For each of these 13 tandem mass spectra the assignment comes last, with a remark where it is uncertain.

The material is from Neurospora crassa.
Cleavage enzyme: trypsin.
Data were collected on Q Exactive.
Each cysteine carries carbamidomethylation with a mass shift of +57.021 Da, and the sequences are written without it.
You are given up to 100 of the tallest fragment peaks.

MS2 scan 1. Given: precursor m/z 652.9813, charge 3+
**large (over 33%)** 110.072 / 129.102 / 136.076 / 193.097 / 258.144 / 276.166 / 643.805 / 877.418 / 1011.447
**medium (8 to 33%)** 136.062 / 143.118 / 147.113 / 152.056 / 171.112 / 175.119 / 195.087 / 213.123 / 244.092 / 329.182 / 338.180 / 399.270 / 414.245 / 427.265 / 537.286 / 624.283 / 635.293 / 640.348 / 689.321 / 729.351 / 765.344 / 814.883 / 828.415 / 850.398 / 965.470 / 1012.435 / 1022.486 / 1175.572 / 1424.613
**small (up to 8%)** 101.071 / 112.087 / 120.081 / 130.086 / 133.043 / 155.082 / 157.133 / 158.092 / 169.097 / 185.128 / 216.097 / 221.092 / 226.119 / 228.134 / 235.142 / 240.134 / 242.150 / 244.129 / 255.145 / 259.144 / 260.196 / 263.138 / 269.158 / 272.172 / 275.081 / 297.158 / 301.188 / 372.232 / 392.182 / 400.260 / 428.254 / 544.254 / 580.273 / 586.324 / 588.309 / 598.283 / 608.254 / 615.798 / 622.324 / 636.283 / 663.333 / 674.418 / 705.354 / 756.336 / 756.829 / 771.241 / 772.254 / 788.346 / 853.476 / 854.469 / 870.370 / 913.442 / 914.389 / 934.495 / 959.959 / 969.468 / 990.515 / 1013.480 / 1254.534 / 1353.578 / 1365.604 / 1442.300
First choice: SGLAVQDPSQREPNSDTR
Assignment confidence: 90%
Precursor error: -3.9 ppm; Matched intensity: 38%; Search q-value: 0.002; Protein match: SEP-domain-containing protein (NCU01100, Q1K877); Location: 137-154
Peaks accounted for: 175.12 y1+ | 276.17 y2+ | 689.32 y6+ | 643.81 y11++ | 765.34 y13++ | 814.88 y14++ | 850.40 y15++ | 258.14 b3+ | 329.18 b4+ | 428.25 b5+ | 158.09 y1-NH3+ | 259.14 y2-NH3+ | 635.29 y11-NH3++ | 756.34 y13-H2O++ | 756.83 y13-NH3++ | 240.13 b3-H2O+ | 965.47 b10-H2O+ | 301.19 a4+ | 242.15 int. GLA | 101.07 imm. Q | 112.09 imm. R-NH3

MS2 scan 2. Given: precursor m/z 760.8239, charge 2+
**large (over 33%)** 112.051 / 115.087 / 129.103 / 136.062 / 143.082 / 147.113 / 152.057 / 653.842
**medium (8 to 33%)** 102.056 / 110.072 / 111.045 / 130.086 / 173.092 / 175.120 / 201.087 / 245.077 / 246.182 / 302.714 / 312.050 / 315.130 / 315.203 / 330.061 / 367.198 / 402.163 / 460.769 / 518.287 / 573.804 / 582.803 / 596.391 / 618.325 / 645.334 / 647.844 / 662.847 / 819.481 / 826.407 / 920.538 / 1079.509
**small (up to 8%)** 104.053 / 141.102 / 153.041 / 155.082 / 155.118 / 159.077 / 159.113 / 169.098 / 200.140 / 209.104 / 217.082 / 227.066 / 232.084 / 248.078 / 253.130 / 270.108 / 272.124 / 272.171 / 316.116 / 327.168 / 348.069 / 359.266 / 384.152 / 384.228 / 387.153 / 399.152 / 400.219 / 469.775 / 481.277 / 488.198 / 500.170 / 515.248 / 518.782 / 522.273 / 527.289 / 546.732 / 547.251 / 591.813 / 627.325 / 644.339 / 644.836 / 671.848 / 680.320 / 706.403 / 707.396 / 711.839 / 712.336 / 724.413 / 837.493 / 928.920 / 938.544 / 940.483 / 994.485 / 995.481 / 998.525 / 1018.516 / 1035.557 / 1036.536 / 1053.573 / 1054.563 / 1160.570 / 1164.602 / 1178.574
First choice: AAEDTIS[+79.9663]RPS[+79.9663]SVK
Assignment confidence: 50%
Close rivals: AAEDTIS[+79.9663]RPSS[+79.9663]VK (40%)
Protein match: Oxysterol binding protein (NCU10715, V5ILF2); Location: 141-153
Peaks accounted for for the leading candidate: 147.11 y1+ | 246.18 y2+ | 143.08 b2+ | 272.12 b3+ | 387.15 b4+ | 488.20 b5+ | 129.10 y1-H2O+ | 130.09 y1-NH3+ | 315.20 y3-H2O+ | 826.41 b8-H3PO4+ | 115.09 a2+ | 711.84 p-H3PO4++ | 102.06 imm. E | 712.34 p-H3PO4++ 13C

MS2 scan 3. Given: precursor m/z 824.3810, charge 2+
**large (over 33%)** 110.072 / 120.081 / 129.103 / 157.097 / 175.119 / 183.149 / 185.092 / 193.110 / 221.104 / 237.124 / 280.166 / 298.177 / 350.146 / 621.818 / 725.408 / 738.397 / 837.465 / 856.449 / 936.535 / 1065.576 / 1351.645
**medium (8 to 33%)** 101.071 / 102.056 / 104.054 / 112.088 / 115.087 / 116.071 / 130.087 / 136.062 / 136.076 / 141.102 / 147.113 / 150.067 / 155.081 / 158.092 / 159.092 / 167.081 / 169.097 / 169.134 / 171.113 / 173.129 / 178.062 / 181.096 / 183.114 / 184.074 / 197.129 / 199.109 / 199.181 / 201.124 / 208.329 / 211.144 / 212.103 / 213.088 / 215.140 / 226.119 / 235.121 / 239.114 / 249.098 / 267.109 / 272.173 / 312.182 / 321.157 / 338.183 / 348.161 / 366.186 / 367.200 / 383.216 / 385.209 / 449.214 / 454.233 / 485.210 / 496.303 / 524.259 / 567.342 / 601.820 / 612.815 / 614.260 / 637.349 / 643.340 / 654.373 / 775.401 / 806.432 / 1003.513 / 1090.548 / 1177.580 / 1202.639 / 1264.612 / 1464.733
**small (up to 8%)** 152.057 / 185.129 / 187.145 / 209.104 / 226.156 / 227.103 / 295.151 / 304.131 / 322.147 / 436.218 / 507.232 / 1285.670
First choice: TYT[+79.9663]HEVVTLWYR
Assignment confidence: 95%
Precursor error: -1.2 ppm; Matched intensity: 32%; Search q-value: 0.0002; Protein match: Cyclin-dependent kinase 1 (cdc28, Q7RVB3); Location: 182-193
Peaks accounted for: 175.12 y1+ | 338.18 y2+ | 524.26 y3+ | 637.35 y4+ | 738.40 y5+ | 837.47 y6+ | 936.54 y7+ | 1065.58 y8+ | 1202.64 y9+ | 601.82 y9++ | 158.09 y1-NH3+ | 321.16 y2-NH3+ | 507.23 y3-NH3+ | 1285.67 y10-H3PO4+ | 643.34 y10-H3PO4++ | 348.16 b3-H3PO4+ | 485.21 b4-H3PO4+ | 614.26 b5-H3PO4+ | 237.12 a2+ | 775.40 p-H3PO4++ | 102.06 imm. E | 110.07 imm. H | 112.09 imm. R-NH3 | 136.08 imm. Y | 159.09 imm. W

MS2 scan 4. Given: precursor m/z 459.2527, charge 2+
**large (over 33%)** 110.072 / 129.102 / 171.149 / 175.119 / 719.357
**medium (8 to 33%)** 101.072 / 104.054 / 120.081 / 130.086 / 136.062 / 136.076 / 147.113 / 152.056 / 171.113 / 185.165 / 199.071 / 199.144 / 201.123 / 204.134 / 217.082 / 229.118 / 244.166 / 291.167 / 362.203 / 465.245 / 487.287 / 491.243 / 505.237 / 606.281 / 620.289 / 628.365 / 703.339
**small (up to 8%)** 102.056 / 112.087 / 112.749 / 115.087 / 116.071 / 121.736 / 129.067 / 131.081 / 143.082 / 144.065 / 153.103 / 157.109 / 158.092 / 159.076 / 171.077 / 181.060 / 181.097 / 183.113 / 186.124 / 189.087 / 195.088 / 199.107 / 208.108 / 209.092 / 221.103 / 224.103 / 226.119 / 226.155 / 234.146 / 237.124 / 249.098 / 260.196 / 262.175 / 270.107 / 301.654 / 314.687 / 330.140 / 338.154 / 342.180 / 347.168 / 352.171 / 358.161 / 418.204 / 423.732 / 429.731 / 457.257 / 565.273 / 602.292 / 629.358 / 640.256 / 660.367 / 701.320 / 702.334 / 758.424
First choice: VVVEEASGK
Assignment confidence: 99%
Precursor error: +4.7 ppm; Matched intensity: 41%; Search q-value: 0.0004; Protein match: Homoaconitase, mitochondrial (lys-4, Q870W1); Location: 744-752
Peaks accounted for: 147.11 y1+ | 204.13 y2+ | 291.17 y3+ | 362.20 y4+ | 491.24 y5+ | 620.29 y6+ | 719.36 y7+ | 199.14 b2+ | 129.10 y1-H2O+ | 130.09 y1-NH3+ | 186.12 y2-H2O+ | 237.12 y5-H2O++ | 702.33 y7-NH3+ | 171.15 a2+ | 358.16 int. VEE | 102.06 imm. E

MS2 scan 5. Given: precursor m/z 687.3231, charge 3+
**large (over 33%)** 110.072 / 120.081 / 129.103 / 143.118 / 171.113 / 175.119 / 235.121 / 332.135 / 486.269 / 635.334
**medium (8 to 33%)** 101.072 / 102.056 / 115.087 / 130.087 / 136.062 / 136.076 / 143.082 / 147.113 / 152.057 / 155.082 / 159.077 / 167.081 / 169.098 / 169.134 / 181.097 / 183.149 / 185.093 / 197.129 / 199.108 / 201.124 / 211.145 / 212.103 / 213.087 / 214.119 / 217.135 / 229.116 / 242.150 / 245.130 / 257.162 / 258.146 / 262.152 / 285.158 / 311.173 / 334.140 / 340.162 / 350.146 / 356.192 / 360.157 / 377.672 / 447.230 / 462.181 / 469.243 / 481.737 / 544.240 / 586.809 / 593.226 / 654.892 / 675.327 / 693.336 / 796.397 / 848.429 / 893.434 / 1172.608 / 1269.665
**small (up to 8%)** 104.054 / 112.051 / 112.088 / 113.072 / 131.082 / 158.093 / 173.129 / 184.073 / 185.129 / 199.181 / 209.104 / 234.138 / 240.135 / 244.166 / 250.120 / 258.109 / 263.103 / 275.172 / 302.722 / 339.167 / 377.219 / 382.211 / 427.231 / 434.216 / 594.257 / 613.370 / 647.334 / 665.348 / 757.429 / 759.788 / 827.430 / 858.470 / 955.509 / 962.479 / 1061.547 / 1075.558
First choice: HPDPFVPPLS[+79.9663]PGGSKYER
Assignment confidence: 99%
Precursor error: -4.4 ppm; Matched intensity: 37%; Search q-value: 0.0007; Protein match: NADH dehydrogenase [ubiquinone] 1 beta subcomplex subunit 9 (NCU11258, A7UWA6); Location: 67-84
Peaks accounted for: 175.12 y1+ | 796.40 y7+ | 893.43 y8+ | 447.23 y8++ | 235.12 b2+ | 350.15 b3+ | 594.26 b5+ | 693.34 b6+ | 158.09 y1-NH3+ | 962.48 y9-H3PO4+ | 481.74 y9-H3PO4++ | 1075.56 y10-H3PO4+ | 1172.61 y11-H3PO4+ | 586.81 y11-H3PO4++ | 1269.67 y12-H3PO4+ | 635.33 y12-H3PO4++ | 332.14 b3-H2O+ | 675.33 b6-H2O+ | 212.10 int. PGG | 360.16 int. DPF | 427.23 int. PGGSK | 102.06 imm. E | 110.07 imm. H | 112.09 imm. R-NH3 | 120.08 imm. F | 136.08 imm. Y

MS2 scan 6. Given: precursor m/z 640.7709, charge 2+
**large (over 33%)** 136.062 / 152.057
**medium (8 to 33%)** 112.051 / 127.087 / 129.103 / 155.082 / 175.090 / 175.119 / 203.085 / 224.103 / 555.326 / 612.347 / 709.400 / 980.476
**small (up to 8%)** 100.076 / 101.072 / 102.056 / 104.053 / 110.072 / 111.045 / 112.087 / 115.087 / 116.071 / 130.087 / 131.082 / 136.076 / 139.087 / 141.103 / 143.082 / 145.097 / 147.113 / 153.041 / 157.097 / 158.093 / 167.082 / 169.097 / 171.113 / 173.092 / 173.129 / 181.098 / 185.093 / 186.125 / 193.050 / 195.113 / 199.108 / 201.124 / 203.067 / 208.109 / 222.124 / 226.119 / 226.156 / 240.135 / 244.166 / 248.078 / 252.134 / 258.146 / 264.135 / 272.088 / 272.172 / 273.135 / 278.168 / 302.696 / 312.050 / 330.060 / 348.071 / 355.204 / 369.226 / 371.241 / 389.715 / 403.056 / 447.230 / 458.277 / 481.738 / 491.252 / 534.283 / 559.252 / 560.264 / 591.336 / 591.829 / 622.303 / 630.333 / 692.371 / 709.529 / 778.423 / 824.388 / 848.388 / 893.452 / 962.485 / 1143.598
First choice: AMSDS[+79.9663]PGPSPVR
Assignment confidence: 99%
Precursor error: +0.3 ppm; Matched intensity: 27%; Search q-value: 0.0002; Protein match: Bromo domain-containing protein (NCU09482, Q7SC01); Location: 516-527
Peaks accounted for: 175.12 y1+ | 371.24 y3+ | 458.28 y4+ | 555.33 y5+ | 612.35 y6+ | 709.40 y7+ | 355.20 y7++ | 203.09 b2+ | 158.09 y1-NH3+ | 692.37 y7-NH3+ | 778.42 y8-H3PO4+ | 389.72 y8-H3PO4++ | 893.45 y9-H3PO4+ | 447.23 y9-H3PO4++ | 980.48 y10-H3PO4+ | 175.09 a2+ | 252.13 int. PGP | 104.05 imm. M | 112.09 imm. R-NH3

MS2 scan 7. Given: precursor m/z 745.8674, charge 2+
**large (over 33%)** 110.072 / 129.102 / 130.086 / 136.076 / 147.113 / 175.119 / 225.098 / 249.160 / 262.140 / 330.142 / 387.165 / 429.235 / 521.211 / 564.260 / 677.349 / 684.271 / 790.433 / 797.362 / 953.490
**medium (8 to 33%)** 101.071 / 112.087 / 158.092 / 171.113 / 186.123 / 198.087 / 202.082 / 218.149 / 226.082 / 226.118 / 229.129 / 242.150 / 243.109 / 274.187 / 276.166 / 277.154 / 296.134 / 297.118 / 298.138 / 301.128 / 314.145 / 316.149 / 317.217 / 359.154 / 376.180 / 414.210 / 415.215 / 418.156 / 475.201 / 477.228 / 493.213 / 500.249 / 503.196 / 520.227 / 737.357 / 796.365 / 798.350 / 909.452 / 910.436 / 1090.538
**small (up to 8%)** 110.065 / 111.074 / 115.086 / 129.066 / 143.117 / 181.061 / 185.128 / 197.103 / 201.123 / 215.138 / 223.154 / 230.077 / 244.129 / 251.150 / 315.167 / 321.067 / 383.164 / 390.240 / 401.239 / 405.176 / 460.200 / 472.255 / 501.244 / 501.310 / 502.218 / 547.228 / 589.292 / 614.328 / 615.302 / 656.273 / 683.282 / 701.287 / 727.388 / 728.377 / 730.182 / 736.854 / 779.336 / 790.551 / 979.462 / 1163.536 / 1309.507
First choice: QNASHYLLSTNDK
Assignment confidence: 99%
Precursor error: +2.8 ppm; Matched intensity: 61%; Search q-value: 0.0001; Protein match: Protein phosphatase PP2A regulatory subunit B (rgb-1, V5IPN6); Location: 101-113
Peaks accounted for: 147.11 y1+ | 262.14 y2+ | 376.18 y3+ | 477.23 y4+ | 564.26 y5+ | 677.35 y6+ | 790.43 y7+ | 953.49 y8+ | 1090.54 y9+ | 589.29 y10++ | 243.11 b2+ | 314.15 b3+ | 701.29 b6+ | 615.30 b11++ | 129.10 y1-H2O+ | 130.09 y1-NH3+ | 244.13 y2-H2O+ | 359.15 y3-NH3+ | 460.20 y4-NH3+ | 547.23 y5-NH3+ | 225.10 b2-H2O+ | 226.08 b2-NH3+ | 296.13 b3-H2O+ | 297.12 b3-NH3+ | 383.16 b4-H2O+ | 520.23 b5-H2O+ | 521.21 b5-NH3+ | 683.28 b6-H2O+ | 684.27 b6-NH3+ | 796.37 b7-H2O+ | 797.36 b7-NH3+ | 909.45 b8-H2O+ | 910.44 b8-NH3+ | 101.07 a1+ | 736.85 p-H2O++ | 737.36 p-NH3++ | 201.12 int. LS | 202.08 int. ND-CO | 230.08 int. ND | 249.16 int. YL-CO | 277.15 int. YL | 301.13 int. HY | 390.24 int. YLL | 414.21 int. HYL | 418.16 int. STND | 501.24 int. SHYL | 110.07 imm. H | 136.08 imm. Y | 111.07 imm. H 13C

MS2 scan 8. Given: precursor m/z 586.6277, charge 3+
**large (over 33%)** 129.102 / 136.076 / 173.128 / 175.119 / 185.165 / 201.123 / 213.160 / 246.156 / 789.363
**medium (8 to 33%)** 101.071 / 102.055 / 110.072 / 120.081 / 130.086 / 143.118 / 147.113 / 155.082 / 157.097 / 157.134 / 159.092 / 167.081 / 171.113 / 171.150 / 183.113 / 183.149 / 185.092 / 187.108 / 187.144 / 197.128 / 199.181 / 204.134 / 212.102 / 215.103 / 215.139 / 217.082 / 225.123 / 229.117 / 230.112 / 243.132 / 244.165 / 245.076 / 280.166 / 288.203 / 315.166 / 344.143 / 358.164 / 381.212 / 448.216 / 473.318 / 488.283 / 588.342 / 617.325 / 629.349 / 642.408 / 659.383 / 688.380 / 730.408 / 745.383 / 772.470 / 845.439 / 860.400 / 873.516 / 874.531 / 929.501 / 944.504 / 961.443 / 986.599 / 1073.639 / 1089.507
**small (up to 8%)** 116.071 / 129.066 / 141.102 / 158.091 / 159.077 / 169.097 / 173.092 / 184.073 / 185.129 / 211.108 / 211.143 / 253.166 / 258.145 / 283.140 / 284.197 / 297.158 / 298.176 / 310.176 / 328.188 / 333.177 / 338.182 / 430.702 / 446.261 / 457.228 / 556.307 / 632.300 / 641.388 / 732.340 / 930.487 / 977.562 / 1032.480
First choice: VLVDELGATAGFHSDAR
Assignment confidence: 90%
Precursor error: -7.5 ppm; Matched intensity: 33%; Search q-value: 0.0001; Protein match: KapG protein (NCU06578, Q7S8N6); Location: 917-933
Peaks accounted for: 175.12 y1+ | 246.16 y2+ | 448.22 y4+ | 732.34 y6+ | 789.36 y7+ | 860.40 y8+ | 430.70 y8++ | 961.44 y9+ | 1032.48 y10+ | 1089.51 y11+ | 213.16 b2+ | 158.09 y1-NH3+ | 358.16 y6-NH3++ | 185.17 a2+ | 212.10 int. GAT-H2O | 230.11 int. GAT | 328.19 int. LVD | 344.14 int. VDE | 457.23 int. LVDE | 102.06 imm. E | 110.07 imm. H | 120.08 imm. F

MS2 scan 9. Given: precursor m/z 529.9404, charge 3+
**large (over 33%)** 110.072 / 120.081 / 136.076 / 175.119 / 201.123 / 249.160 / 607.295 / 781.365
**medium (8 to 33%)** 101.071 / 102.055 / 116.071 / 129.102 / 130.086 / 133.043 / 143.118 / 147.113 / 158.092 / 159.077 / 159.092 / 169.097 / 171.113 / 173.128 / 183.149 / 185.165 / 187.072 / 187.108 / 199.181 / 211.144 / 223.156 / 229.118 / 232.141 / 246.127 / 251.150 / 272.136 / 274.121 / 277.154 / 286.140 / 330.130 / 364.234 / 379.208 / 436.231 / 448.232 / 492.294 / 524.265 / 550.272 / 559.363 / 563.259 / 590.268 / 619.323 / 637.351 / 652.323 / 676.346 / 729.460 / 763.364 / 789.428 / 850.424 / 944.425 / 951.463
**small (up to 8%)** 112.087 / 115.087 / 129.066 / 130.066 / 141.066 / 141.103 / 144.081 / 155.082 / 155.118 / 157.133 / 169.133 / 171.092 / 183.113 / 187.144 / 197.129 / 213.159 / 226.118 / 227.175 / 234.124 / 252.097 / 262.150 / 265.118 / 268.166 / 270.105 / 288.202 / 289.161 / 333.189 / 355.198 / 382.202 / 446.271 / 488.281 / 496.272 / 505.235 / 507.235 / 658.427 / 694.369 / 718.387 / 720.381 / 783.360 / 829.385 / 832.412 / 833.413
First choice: CILHLGSSIGNFNR
Assignment confidence: 99%
Precursor error: +0.4 ppm; Matched intensity: 30%; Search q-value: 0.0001; Protein match: Ergothioneine biosynthesis protein 1 (egt-1, Q7RX33); Location: 192-205
Peaks accounted for: 175.12 y1+ | 289.16 y2+ | 436.23 y3+ | 550.27 y4+ | 607.30 y5+ | 720.38 y6+ | 951.46 y9+ | 274.12 b2+ | 524.27 b4+ | 637.35 b5+ | 694.37 b6+ | 158.09 y1-NH3+ | 272.14 y2-NH3+ | 590.27 y5-NH3+ | 382.20 b7-H2O++ | 850.42 b8-H2O+ | 133.04 a1+ | 246.13 a2+ | 496.27 a4+ | 364.23 int. ILH | 110.07 imm. H | 112.09 imm. R-NH3 | 120.08 imm. F

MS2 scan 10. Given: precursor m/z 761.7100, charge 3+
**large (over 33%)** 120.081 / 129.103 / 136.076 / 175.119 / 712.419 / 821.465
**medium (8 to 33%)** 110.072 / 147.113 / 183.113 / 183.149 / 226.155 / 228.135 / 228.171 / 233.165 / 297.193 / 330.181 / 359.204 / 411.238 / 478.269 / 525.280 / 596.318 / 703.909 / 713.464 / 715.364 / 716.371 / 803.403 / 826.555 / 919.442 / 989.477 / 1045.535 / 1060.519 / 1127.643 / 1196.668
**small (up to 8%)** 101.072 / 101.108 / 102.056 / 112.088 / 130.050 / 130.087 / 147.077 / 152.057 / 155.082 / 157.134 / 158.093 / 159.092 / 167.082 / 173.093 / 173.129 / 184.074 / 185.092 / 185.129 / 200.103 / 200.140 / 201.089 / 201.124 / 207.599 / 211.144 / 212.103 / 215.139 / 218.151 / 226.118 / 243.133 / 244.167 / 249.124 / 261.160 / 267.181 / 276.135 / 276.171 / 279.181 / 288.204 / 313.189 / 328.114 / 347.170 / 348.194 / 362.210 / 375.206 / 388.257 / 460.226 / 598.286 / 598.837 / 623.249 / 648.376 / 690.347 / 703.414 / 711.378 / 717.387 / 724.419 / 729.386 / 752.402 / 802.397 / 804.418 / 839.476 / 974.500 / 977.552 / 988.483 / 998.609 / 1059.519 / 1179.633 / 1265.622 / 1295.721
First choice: KFQALEAEGAYGVPKAPS[+79.9663]PSR
Assignment confidence: 98%
Precursor error: -0.6 ppm; Matched intensity: 37%; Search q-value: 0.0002; Protein match: Aminotransferase (NCU03500, F5HES1); Location: 470-490
Peaks accounted for: 175.12 y1+ | 359.20 y3+ | 623.25 y5+ | 919.44 y8+ | 460.23 y8++ | 276.17 b2+ | 717.39 b6+ | 974.50 b9+ | 1045.54 b10+ | 1265.62 b12+ | 158.09 y1-NH3+ | 525.28 y5-H3PO4+ | 596.32 y6-H3PO4+ | 724.42 y7-H3PO4+ | 821.47 y8-H3PO4+ | 411.24 y8-H3PO4++ | 977.55 y10-H3PO4+ | 101.11 a1+ | 297.19 int. PKA | 313.19 int. QAL | 347.17 int. FQA | 101.07 imm. Q | 102.06 imm. E | 112.09 imm. R-NH3 | 120.08 imm. F | 136.08 imm. Y

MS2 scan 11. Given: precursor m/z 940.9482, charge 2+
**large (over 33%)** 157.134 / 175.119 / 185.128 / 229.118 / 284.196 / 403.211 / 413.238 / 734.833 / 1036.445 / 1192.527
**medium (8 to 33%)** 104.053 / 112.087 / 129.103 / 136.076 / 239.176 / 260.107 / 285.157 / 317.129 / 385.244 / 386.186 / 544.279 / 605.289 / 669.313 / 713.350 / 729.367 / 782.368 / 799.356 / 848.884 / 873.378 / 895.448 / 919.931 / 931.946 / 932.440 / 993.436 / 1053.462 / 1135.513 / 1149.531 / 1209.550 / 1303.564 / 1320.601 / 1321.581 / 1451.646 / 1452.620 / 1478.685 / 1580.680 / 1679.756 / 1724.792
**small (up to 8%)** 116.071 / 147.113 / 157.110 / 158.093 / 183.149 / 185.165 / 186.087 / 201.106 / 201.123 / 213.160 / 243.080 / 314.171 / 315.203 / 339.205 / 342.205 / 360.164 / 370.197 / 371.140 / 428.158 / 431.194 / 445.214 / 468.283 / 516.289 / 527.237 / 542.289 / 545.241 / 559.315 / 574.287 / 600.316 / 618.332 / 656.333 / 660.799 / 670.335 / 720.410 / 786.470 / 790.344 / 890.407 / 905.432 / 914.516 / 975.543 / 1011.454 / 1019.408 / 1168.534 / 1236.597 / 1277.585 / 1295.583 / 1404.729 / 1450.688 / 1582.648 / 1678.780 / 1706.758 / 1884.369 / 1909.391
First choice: ALVEMQGVYCGNRPMR
Assignment confidence: 99%
Precursor error: -2.0 ppm; Matched intensity: 80%; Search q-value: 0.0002; Protein match: mRNA binding post-transcriptional regulator (NCU00768, Q7SFW1); Location: 194-209
Peaks accounted for: 175.12 y1+ | 403.21 y3+ | 559.32 y4+ | 890.41 y7+ | 1053.46 y8+ | 527.24 y8++ | 1209.55 y10+ | 605.29 y10++ | 669.31 y11++ | 734.83 y12++ | 799.36 y13++ | 848.88 y14++ | 905.43 y15++ | 185.13 b2+ | 284.20 b3+ | 413.24 b4+ | 544.28 b5+ | 729.37 b7+ | 1478.69 b13+ | 1706.76 b15+ | 157.11 y1-H2O+ | 158.09 y1-NH3+ | 386.19 y3-NH3+ | 542.29 y4-NH3+ | 656.33 y5-NH3+ | 713.35 y6-NH3+ | 873.38 y7-NH3+ | 1036.45 y8-NH3+ | 1135.51 y9-NH3+ | 1192.53 y10-NH3+ | 1320.60 y11-NH3+ | 660.80 y11-NH3++ | 1451.65 y12-NH3+ | 1580.68 y13-NH3+ | 790.34 y13-H2O++ | 1678.78 y14-H2O+ | 1679.76 y14-NH3+ | 157.13 a2+ | 385.24 a4+ | 1450.69 a13+ | 931.95 p-H2O++ | 932.44 p-NH3++ | 185.17 int. LV-CO | 186.09 int. QG | 201.12 int. VE-CO | 213.16 int. LV | 229.12 int. VE | 260.11 int. MQ | 285.16 int. QGV | 317.13 int. MQG | 104.05 imm. M | 112.09 imm. R-NH3 | 136.08 imm. Y

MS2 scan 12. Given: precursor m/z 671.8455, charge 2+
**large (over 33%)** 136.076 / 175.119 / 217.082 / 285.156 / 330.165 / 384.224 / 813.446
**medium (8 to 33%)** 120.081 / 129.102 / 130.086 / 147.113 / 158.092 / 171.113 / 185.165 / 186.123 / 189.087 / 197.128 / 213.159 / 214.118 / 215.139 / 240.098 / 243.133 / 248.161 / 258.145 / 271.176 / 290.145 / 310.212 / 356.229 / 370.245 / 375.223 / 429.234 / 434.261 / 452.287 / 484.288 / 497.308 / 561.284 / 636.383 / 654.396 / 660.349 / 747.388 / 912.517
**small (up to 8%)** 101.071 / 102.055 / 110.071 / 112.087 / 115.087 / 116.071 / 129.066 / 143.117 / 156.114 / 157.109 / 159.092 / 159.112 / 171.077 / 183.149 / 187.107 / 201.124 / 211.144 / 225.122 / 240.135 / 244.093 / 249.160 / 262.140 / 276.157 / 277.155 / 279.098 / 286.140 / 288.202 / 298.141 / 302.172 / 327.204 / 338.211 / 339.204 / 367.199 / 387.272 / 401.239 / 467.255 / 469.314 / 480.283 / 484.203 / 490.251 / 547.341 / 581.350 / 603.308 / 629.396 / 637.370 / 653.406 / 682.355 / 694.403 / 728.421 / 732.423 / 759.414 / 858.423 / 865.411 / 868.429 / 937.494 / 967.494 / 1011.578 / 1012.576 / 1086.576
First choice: ELYDQFISVTK
Assignment confidence: 90%
Precursor error: -3.9 ppm; Matched intensity: 17%; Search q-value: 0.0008; Protein match: Phosphatidylserine decarboxylase proenzyme 2 (PSD2, Q1K8E2); Location: 180-190
Peaks accounted for: 147.11 y1+ | 248.16 y2+ | 434.26 y4+ | 547.34 y5+ | 694.40 y6+ | 937.49 y8+ | 243.13 b2+ | 129.10 y1-H2O+ | 130.09 y1-NH3+ | 225.12 b2-H2O+ | 102.06 a1+ | 215.14 a2+ | 101.07 imm. Q | 120.08 imm. F | 136.08 imm. Y

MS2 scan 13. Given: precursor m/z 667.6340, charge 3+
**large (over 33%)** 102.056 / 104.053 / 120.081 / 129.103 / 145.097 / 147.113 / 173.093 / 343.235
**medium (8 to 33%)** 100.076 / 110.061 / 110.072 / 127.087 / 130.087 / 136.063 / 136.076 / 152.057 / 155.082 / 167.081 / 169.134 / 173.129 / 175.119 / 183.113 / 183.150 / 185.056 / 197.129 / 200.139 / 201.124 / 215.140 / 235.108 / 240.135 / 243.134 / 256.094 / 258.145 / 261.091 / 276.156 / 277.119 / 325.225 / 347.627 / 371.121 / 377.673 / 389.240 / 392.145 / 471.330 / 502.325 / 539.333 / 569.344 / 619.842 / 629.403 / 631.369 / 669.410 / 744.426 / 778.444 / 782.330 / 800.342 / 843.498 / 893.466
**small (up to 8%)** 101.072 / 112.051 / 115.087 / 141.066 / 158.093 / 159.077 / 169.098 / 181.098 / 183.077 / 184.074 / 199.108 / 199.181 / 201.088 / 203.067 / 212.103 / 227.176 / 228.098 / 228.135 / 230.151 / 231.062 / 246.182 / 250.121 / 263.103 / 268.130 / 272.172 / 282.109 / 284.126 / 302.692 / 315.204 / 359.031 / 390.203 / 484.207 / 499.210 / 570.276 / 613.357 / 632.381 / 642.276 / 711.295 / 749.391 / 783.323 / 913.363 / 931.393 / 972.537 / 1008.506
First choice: EATKDDS[+79.9663]AMEVDSAKPVK
Assignment confidence: 55%
Close rivals: EAT[+79.9663]KDDSAMEVDSAKPVK (45%)
Protein match: DUF2423 domain-containing protein (NCU06214, Q7SBA9); Location: 62-79
Peaks accounted for for the leading candidate: 147.11 y1+ | 246.18 y2+ | 343.24 y3+ | 471.33 y4+ | 629.40 y6+ | 315.20 y6++ | 744.43 y7+ | 843.50 y8+ | 972.54 y9+ | 201.09 b2+ | 129.10 y1-H2O+ | 130.09 y1-NH3+ | 325.23 y3-H2O+ | 183.08 b2-H2O+ | 284.13 b3-H2O+ | 642.28 b6-H2O+ | 800.34 b8-H3PO4+ | 931.39 b9-H3PO4+ | 102.06 a1+ | 173.09 a2+ | 104.05 imm. M